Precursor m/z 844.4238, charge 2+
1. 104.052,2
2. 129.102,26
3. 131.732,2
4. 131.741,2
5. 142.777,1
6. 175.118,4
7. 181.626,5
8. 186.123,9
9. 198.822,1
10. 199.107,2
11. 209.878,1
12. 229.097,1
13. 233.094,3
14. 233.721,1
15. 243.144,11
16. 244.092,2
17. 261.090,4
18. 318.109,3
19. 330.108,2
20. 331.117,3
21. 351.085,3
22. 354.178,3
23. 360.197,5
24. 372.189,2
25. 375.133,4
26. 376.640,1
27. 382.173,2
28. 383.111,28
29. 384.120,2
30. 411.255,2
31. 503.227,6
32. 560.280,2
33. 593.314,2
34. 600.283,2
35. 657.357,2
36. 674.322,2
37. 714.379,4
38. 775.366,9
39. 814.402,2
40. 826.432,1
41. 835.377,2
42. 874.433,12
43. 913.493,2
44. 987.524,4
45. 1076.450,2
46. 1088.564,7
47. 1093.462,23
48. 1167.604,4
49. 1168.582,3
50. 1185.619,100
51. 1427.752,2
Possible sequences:
1. MEGGKPTIVTNAEGQR [almost certain, 99%]
Modifications: none
Theoretical neutral mass: 1686.8359 Da
Precursor error: -1.7 ppm
Observed mass: 1686.833 Da
Termini: one end was not made by the enzyme
Fragment ions: 175.12 -> y1, 360.20 -> y3, 560.28 -> y5, 674.32 -> y6, 775.37 -> y7, 874.43 -> y8, 987.52 -> y9, 1088.56 -> y10, 1185.62 -> y11, 593.31 -> y11++, 657.36 -> y12++, 1427.75 -> y14, 714.38 -> y14++, 261.09 -> b2, 318.11 -> b3, 375.13 -> b4, 503.23 -> b5, 600.28 -> b6, 814.40 -> b8, 913.49 -> b9, 1167.60 -> y11-H2O, 1168.58 -> y11-NH3, 233.09 -> a2, 186.12 -> GK internal, 199.11 -> PT internal, 243.14 -> GGK internal, 244.09 -> EGG internal, 372.19 -> EGGK internal, 104.05 -> M immonium

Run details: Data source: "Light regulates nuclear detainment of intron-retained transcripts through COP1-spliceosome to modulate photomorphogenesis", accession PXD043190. Biological source: Arabidopsis thaliana. Experimental condition: genotype: DCS2 overexpression (YFP tag); treatment: immunoprecipitation bait DCS2 (YFP tag). Protease: trypsin. Fragmentation by HCD; spectra measured on Orbitrap Fusion.